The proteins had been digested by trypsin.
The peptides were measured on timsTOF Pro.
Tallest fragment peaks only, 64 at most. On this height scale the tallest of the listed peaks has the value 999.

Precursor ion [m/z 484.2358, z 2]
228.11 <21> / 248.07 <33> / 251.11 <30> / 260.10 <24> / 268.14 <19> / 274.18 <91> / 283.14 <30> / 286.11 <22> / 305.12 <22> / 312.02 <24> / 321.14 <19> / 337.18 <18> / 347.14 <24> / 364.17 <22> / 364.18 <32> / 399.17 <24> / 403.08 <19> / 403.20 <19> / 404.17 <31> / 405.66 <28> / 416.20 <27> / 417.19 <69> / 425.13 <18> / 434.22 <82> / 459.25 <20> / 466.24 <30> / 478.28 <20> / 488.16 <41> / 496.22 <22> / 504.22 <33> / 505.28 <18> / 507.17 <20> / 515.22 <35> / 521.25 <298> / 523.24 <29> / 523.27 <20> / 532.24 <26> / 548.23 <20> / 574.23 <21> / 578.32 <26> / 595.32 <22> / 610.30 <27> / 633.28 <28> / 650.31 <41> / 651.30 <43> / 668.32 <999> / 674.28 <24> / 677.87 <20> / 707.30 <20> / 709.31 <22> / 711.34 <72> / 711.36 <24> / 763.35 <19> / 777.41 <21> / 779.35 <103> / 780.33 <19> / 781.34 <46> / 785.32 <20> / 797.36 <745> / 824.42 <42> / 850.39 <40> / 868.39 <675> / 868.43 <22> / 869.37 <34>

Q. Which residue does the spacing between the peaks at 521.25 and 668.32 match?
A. The interval measures 147.07 and matches phenylalanine (F), residue mass 147.07.

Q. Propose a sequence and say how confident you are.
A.
* VAEFSC[+57.0215]VR 0.99

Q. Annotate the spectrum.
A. int SC[+57.0215] (248.07), int C[+57.0215]V (260.10), y3-H2O (416.20), y3-NH3 (417.19), y3 (434.22), y4-NH3 (504.22), y4 (521.25), y5-H2O (650.31), y5 (668.32), y6-H2O (779.35), y6-NH3 (780.33), y6 (797.36), y7-H2O (850.39), y7 (868.39)